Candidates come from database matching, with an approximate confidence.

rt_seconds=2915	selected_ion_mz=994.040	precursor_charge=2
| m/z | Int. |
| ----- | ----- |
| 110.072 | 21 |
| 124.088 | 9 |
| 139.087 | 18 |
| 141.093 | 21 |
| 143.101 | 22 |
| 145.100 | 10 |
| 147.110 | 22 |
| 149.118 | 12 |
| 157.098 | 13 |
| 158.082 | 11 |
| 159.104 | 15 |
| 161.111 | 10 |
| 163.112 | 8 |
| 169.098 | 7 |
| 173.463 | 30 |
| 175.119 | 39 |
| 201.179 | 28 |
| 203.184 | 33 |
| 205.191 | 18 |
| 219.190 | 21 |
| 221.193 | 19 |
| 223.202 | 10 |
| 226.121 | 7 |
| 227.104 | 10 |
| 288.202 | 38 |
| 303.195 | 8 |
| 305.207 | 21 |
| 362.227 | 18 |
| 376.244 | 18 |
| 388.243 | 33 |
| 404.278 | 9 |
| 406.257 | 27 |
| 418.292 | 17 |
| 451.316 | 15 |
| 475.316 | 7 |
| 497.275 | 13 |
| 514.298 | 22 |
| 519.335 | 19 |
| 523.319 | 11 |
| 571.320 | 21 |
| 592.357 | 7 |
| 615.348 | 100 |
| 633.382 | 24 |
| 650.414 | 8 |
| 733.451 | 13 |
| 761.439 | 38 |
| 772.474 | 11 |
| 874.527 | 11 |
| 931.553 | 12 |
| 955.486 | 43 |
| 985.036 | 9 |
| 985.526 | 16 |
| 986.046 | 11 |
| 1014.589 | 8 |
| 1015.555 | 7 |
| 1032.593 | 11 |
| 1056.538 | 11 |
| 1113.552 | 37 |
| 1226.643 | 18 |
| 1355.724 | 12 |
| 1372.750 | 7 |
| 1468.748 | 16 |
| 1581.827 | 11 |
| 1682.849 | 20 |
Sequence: [iTRAQ8plex]-TLNQLGTPQDTPELR
Assignment confidence: confident, 99%
PTMs: an iTRAQ 8-plex tag on the N-terminus; Formula: C78[13C]7H143N24[15N]O29; Intensity explained: 51%; Cleavages seen: 11 of 14; Precursor neutral mass: 1986.065 Da; Residues the ladder does not order: P8-D10, P12-E13
Annotation:
| m/z | ion |
|---|---|
| 175.119 | y1 |
| 288.202 | y2 |
| 514.298 | y4 |
| 615.348 | y5 |
| 955.486 | y8 |
| 1056.538 | y9 |
| 1113.552 | y10 |
| 1226.643 | y11 |
| 1468.748 | y13 |
| 1581.827 | y14 |
| 406.257 | b1 |
| 519.335 | b2 |
| 633.382 | b3 |
| 761.439 | b4 |
| 874.527 | b5 |
| 931.553 | b6 |
| 1032.593 | b7 |
| 1372.750 | b10 |
| 497.275 | y4-NH3 |
| 1014.589 | b7-H2O |
| 1015.555 | b7-NH3 |
| 1355.724 | b10-NH3 |
| 1682.849 | b13-NH3 |
| 733.451 | a4 |
| 985.036 | precursor-H2O^2+ |
| 985.526 | precursor-NH3^2+ |
| 226.121 | int PQ |
| 227.104 | int PE |

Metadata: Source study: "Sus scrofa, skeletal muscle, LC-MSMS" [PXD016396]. Sample species: Sus scrofa domesticus. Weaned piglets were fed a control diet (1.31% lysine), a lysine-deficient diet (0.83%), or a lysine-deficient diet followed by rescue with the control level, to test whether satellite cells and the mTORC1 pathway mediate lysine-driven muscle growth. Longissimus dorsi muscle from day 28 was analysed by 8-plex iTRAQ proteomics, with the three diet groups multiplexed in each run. Sample conditions: run type: fraction series; strain: Duroc x Landrace x Large White crossbred; material: longissimus dorsi skeletal muscle; multiplexed diets: control (1.31% lysine), lysine deficiency (0.83% lysine), lysine rescue, pooled reference; fraction: 14. enzyme=trypsin. Acquired on Orbitrap Fusion with HCD.